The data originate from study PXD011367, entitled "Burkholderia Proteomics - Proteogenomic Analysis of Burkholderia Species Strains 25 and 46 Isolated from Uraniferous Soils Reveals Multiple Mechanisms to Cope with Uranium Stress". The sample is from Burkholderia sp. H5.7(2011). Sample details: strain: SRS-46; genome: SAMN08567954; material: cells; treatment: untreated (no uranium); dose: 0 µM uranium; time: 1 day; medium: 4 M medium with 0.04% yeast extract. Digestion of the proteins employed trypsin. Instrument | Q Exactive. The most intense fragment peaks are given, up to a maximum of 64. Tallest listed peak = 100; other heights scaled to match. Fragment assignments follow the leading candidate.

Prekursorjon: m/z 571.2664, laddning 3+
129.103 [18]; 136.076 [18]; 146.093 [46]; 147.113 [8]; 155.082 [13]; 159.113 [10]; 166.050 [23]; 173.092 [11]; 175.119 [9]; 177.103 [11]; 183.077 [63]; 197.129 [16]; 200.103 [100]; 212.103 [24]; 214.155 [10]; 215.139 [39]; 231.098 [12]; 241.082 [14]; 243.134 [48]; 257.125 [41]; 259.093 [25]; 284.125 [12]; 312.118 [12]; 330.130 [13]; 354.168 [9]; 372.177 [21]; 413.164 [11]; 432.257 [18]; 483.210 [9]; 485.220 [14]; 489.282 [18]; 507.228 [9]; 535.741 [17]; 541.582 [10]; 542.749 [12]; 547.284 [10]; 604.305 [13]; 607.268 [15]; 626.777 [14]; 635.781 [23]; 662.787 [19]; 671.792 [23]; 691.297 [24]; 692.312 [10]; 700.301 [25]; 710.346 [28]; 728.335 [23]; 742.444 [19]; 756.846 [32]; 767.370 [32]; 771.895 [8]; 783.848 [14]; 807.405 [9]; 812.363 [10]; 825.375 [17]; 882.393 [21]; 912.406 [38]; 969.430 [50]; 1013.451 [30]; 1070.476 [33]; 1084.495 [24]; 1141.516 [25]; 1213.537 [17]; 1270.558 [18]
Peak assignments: 147.11 [y1]; 432.26 [y3]; 547.28 [y4]; 710.35 [y5]; 825.38 [y6]; 912.41 [y7]; 1013.45 [y8]; 507.23 [y8^2]; 1084.50 [y9]; 542.75 [y9^2]; 1270.56 [y10]; 635.78 [y10^2]; 700.30 [y11^2]; 756.85 [y12^2]; 200.10 [b2]; 129.10 [y1-H2O]; 626.78 [y10-H2O^2]; 691.30 [y11-H2O^2]; 812.36 [y13-NH3^2]; 183.08 [b2-NH3]; 136.08 [immonium Y]
Shortlist:
1. AQIEE(+57.02)ATSDYDREK, probability 25%
2. AQIE(+57.02)EATSDYDREK, probability 20%
3. AQIEEATSD(+57.02)YDREK, probability 10%
4. AQIEEATSDYD(+57.02)REK, probability 5%
The doubt is over which residue is modified.
Neutral mass: 1710.777 Da